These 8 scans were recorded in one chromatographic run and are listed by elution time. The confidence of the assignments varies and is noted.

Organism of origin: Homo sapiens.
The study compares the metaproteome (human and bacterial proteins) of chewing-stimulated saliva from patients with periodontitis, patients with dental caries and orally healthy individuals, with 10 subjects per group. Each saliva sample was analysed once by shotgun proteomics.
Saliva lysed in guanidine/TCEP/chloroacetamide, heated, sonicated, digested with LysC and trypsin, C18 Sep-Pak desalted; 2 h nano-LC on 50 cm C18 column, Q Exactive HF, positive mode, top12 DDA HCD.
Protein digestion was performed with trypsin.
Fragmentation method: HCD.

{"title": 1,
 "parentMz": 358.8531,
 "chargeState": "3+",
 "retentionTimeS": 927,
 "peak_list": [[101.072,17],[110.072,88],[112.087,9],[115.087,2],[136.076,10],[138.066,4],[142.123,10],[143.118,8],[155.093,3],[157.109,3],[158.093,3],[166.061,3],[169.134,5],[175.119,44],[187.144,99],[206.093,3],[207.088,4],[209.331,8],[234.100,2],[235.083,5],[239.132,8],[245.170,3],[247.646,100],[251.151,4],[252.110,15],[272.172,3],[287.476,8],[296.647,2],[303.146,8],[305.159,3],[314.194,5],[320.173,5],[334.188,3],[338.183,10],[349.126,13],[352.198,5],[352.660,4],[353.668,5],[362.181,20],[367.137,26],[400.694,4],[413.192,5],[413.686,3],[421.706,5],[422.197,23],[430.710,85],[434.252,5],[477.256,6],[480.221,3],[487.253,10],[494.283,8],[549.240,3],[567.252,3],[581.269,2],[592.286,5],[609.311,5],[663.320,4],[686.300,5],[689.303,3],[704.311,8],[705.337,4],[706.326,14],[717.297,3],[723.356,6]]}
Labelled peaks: y3 2+ at 247.646, a2 at 187.144, Imm-H at 110.072, y6 2+ at 430.710, y1 at 175.119, int(HND) at 367.137, y6-NH3 2+ at 422.197, y5 2+ at 362.181, int(HN) at 252.110, y5-NH3 at 706.326, y7 2+ at 487.253, Imm-Y at 136.076, Imm-R-NH3 at 112.087, y3 at 494.283, y3-NH3 2+ at 239.132, y6 3+ at 287.476, y3-NH3 at 477.256, y5 at 723.356, y6-H2O 2+ at 421.706, y4-NH3 at 592.286, y4 at 609.311, b3 at 352.198, y2-NH3 at 314.194, int(YR) at 320.173, y5-NH3 2+ at 353.668, int(IH) at 251.151, y5-H2O at 705.337, y1-H2O at 157.109, int(IHND) at 480.221, y1-NH3 at 158.093, int(NDYR) at 549.240, b3-H2O at 334.188, y4 2+ at 305.159, b5 at 581.269, y4-NH3 2+ at 296.647
Potential peptides:
* TIHNDYRR (confident, 99%)
Elemental formula: C45H71N17O14 | Theoretical neutral mass: 1073.5366 Da | Bond coverage: 6 of 7

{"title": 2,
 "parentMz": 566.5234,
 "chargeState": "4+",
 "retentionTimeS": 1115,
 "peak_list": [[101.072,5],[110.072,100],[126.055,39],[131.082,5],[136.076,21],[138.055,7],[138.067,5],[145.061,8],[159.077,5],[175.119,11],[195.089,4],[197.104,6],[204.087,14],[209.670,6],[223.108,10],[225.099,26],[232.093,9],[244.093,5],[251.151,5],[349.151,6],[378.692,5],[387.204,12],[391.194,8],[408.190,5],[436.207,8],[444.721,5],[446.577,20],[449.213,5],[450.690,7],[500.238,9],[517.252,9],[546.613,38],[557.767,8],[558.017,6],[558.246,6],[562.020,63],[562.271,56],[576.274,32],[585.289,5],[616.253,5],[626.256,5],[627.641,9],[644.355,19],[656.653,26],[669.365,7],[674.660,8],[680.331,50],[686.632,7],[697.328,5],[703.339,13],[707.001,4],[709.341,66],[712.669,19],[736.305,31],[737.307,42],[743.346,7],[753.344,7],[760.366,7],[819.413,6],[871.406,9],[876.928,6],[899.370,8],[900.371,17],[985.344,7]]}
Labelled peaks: Imm-H at 110.072, y21 3+ at 709.341, parent-H2O 4+ at 562.020, parent-NH3 4+ at 562.271, y20 3+ at 680.331, y16 3+ at 546.613, y19 3+ at 656.653, b2 at 225.099, y13 3+ at 446.577, y8 2+ at 387.204, y1 at 175.119, y18 3+ at 627.641, int(GSS) at 232.093, int(GS) at 145.061, y13 2+ at 669.365, y17 2+ at 876.928, a2 at 197.104, y16 2+ at 819.413, Imm-Q at 101.072, int(SA) at 159.077, y8-NH3 2+ at 378.692, int(SA-CO) at 131.082, int(QD) at 244.093, b6 at 626.256, int(GH) at 195.089
Potential peptides:
* HSASQDGQDTIRGHPGSSRGGR (fairly confident, 90%)
Elemental formula: C88H143N37O34 | Theoretical neutral mass: 2262.0598 Da | Bond coverage: 9 of 21

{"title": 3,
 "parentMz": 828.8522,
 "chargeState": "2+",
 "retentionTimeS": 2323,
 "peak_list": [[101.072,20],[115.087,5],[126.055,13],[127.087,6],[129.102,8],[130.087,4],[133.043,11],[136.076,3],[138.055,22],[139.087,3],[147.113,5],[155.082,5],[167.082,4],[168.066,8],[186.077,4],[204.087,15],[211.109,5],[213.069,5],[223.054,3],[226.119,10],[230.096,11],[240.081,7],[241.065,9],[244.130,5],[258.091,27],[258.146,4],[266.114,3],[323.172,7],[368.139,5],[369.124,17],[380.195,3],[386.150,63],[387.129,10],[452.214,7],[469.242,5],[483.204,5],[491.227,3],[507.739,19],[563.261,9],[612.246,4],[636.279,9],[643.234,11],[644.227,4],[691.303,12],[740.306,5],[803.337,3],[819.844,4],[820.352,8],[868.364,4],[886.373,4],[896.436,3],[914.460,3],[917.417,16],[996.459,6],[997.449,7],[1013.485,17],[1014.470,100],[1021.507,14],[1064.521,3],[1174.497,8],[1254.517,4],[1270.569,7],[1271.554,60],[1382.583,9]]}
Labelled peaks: y8 at 1014.470, b3 at 386.150, y10 at 1271.554, b2 at 258.091, Imm-Q at 101.072, y8 2+ at 507.739, b3-NH3 at 369.124, y7 at 917.417, b5 at 643.234, a1 at 133.043, a2 at 230.096, int(PQ) at 226.119, y4 at 563.261, y11-NH3 at 1382.583, y10 2+ at 636.279, y9 at 1174.497, y1-H2O at 129.102, parent-H2O 2+ isotope at 820.352, int(PPQQ[Deamidated]) at 452.214, b2-H2O at 240.081, y8-NH3 at 997.449, int(PQP) at 323.172, b3-H2O at 368.139, b4 at 483.204, y1 at 147.113, int(PPQQ[Deamidated]C[Carbamidomethyl]Q) at 740.306, y2-NH3 at 258.146, parent-H2O 2+ at 819.844, int(PPQQ[Deamidated]C[Carbamidomethyl]) at 612.246, y10-NH3 at 1254.517, y1-NH3 at 130.087, y6-NH3 at 803.337
Potential peptides:
* C[Carbamidomethyl]PQPC[Carbamidomethyl]PPQQ[Deamidated]C[Carbamidomethyl]QQK (leaning, 70%)
* C[Carbamidomethyl]PQPC[Carbamidomethyl]PPQ[Deamidated]QC[Carbamidomethyl]QQK (doubtful, 25%)

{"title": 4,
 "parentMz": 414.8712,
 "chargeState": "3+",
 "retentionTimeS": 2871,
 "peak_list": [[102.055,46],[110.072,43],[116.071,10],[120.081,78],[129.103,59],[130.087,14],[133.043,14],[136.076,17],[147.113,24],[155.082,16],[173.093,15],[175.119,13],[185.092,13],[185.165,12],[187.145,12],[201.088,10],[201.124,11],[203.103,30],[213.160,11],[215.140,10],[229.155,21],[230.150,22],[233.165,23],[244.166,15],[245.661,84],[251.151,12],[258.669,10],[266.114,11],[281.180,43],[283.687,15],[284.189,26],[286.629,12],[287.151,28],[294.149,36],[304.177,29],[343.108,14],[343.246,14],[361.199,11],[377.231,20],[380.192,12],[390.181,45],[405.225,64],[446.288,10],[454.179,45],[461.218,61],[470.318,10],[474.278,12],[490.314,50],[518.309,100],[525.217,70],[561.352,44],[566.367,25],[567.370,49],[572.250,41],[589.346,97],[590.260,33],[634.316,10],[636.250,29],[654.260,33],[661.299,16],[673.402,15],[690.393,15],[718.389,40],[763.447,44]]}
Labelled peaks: b4 at 518.309, b5 at 589.346, Imm-F at 120.081, y4 at 525.217, b3 at 405.225, y8-H2O 2+ at 461.218, y1-H2O at 129.103, a4 at 490.314, Imm-E at 102.055, y3-CH4SO at 390.181, y3 at 454.179, a5 at 561.352, b6 at 718.389, y2 at 294.149, y5 at 654.260, y5-CH4SO at 590.260, b2 at 304.177, y5-H2O at 636.250, b2-NH3 at 287.151, y1 at 147.113, y2-CH4SO at 230.150, a3 at 377.231, y6-CH4SO at 661.299, int(AE-CO) at 173.093, a6 at 690.393, Imm-C(cam) at 133.043, y1-NH3 at 130.087, int(TL-CO) at 187.145, int(AE) at 201.088, int(TL) at 215.140
Potential peptides:
* FRTLAEAC[Carbamidomethyl]M[Oxidation]K (confident, 99%)
Elemental formula: C52H87N15O16S2 | Theoretical neutral mass: 1241.5897 Da | Bond coverage: 8 of 9

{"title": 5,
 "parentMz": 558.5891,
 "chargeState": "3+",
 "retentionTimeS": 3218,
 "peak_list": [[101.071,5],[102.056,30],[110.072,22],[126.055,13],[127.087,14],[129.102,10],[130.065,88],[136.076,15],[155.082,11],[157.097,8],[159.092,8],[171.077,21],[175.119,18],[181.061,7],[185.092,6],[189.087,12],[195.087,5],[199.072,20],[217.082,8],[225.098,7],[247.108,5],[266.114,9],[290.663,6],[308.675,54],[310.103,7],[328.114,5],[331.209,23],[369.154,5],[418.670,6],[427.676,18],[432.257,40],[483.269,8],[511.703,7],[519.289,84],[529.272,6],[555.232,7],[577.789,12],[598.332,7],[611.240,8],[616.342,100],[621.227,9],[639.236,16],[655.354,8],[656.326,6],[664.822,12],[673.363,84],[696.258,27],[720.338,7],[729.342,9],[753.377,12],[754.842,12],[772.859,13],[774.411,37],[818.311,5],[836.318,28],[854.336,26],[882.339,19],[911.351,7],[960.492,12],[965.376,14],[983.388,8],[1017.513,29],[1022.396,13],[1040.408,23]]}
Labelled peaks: y6 at 616.342, y5 at 519.289, y7 at 673.363, y6 2+ at 308.675, y4 at 432.257, y8 at 774.411, a1 at 102.056, y10 at 1017.513, b7-H2O at 696.258, y3 at 331.209, b10-H2O at 1040.408, Imm-H at 110.072, b2-H2O at 199.072, b8-H2O at 882.339, y1 at 175.119, b6-H2O at 639.236, int(GP-CO) at 127.087, y15 2+ at 772.859, a2 at 189.087, y11 2+ at 577.789, y13 2+ at 664.822, y9 at 960.492, int(GP) at 155.082, int(GV-CO) at 129.102, y14 2+ at 729.342, b2 at 217.082, b9-H2O at 983.388, y7-H2O at 655.354, int(GV) at 157.097, Imm-W at 159.092, y6-H2O at 598.332, y14-H2O 2+ at 720.338, int(SH) at 225.098, int(PS) at 185.092, int(HG) at 195.087, int(SSHG) at 369.154, b3-H2O at 328.114
Potential peptides:
* Q[Deamidated]SESSHGWTGPSTGVR (confident, 99%)
Elemental formula: C69H104N22O27 | Theoretical neutral mass: 1672.7441 Da | Bond coverage: 13 of 15

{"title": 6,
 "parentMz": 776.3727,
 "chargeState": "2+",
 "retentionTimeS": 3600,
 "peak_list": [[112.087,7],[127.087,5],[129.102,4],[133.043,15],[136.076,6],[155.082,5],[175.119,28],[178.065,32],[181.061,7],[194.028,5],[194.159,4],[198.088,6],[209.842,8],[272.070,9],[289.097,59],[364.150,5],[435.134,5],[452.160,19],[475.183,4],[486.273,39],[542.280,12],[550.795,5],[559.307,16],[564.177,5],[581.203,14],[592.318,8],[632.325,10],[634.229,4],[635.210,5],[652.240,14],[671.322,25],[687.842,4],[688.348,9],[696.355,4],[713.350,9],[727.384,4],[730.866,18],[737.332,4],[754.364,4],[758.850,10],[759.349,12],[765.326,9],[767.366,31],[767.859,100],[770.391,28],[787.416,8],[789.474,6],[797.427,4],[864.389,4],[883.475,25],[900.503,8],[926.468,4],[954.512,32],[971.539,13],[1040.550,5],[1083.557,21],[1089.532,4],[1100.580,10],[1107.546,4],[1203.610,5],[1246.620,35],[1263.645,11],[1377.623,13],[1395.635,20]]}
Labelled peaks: parent-NH3 2+ at 767.859, b2 at 289.097, y8 2+ at 486.273, y10-NH3 at 1246.620, y8-NH3 at 954.512, parent-H2O 2+ at 767.366, y1 at 175.119, y6-NH3 at 770.391, y7-NH3 at 883.475, y5-NH3 at 671.322, y9-NH3 at 1083.557, b3 at 452.160, y4 at 559.307, a1 at 133.043, b5 at 652.240, b4 at 581.203, b11 at 1377.623, y8 at 971.539, y4-NH3 at 542.280, y10 at 1263.645, y10 2+ at 632.325, y9 at 1100.580, y5 at 688.348, b2-NH3 at 272.070, b6 at 765.326, y6 at 787.416, y7 at 900.503, Imm-R-NH3 at 112.087, Imm-Y at 136.076, int(YEA) at 364.150, b3-NH3 at 435.134, y9 2+ at 550.795, b4-NH3 at 564.177, b5-NH3 at 635.210, b7 at 864.389, y11 2+ at 696.355, y11-NH3 2+ at 687.842, a6 at 737.332, b5-H2O at 634.229
Potential peptides:
* C[Carbamidomethyl]QYEALVENNRR (confident, 99%)
Elemental formula: C63H102N22O22S | Theoretical neutral mass: 1550.7260 Da | Bond coverage: 9 of 11

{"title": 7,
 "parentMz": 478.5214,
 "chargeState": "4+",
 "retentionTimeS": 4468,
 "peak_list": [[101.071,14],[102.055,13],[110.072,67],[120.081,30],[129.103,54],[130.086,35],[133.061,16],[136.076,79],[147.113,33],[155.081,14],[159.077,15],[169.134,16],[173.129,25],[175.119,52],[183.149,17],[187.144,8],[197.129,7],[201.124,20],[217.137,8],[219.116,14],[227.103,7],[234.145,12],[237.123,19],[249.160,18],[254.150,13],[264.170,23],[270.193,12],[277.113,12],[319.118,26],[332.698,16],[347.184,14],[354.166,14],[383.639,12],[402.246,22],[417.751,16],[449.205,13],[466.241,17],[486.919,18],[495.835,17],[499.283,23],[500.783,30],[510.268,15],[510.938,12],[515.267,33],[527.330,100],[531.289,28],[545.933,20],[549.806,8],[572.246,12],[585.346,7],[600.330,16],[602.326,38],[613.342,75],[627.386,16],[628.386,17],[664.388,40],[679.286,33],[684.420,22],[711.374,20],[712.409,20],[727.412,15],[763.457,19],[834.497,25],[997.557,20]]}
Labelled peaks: y5 at 527.330, Imm-Y at 136.076, b6 at 613.342, Imm-H at 110.072, y1 at 175.119, y6 at 664.388, int(VT-CO) at 173.129, y8 at 834.497, y9 2+ at 499.283, y5 2+ at 264.170, a7 at 684.420, y9 at 997.557, b7 at 712.409, int(VT) at 201.124, y7 at 763.457, y6 2+ at 332.698, y8 2+ at 417.751, y11 2+ at 600.330, int(GT) at 159.077, int(PG) at 155.081, Imm-Q at 101.071, int(PGV) at 254.150, b2 at 270.193, y10 2+ at 549.806, a6 at 585.346
Potential peptides:
* RLQGTGVTTYAVHPGVVR (confident, 99%)
Elemental formula: C84H139N27O24 | Theoretical neutral mass: 1910.0486 Da | Bond coverage: 10 of 17

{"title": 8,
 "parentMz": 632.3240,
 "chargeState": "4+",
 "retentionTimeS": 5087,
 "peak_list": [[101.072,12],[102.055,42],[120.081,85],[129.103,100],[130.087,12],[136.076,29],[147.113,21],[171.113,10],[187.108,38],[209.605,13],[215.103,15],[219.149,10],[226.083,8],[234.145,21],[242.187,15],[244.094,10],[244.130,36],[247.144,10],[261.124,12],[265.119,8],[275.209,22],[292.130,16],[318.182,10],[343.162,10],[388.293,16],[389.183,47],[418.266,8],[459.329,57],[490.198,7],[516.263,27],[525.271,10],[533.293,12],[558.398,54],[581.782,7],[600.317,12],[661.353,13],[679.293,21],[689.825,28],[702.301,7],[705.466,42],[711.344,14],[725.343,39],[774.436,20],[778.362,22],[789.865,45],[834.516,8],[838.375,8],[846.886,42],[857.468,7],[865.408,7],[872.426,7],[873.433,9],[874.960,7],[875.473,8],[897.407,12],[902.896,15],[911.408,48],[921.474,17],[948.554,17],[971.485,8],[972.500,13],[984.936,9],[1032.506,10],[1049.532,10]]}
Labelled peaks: y1-H2O at 129.103, Imm-F at 120.081, y4 at 459.329, y5 at 558.398, b15 2+ at 911.408, b13 2+ at 789.865, b14 2+ at 846.886, Imm-E at 102.055, y6 at 705.466, b12 2+ at 725.343, Imm-Y at 136.076, b11 2+ at 689.825, y2 at 275.209, b6 at 778.362, b5 at 679.293, y1 at 147.113, y8 at 948.554, y3 at 388.293, int(LK) at 242.187, b15-NH3 2+ at 902.896, y1-NH3 at 130.087, int(VA) at 171.113, int(FVA) at 318.182, int(FV-CO) at 219.149, int(FV) at 247.144, int(EN) at 244.094, b16 2+ at 984.936, int(EN-H2O) at 226.083, y7 at 834.516, b14-NH3 2+ at 838.375, y15 2+ at 874.960
Potential peptides:
* KYEEEVVC[Carbamidomethyl]RANAENEFVALKK (confident, 99%)
Elemental formula: C110H176N30O36S | Theoretical neutral mass: 2525.2584 Da | Bond coverage: 12 of 20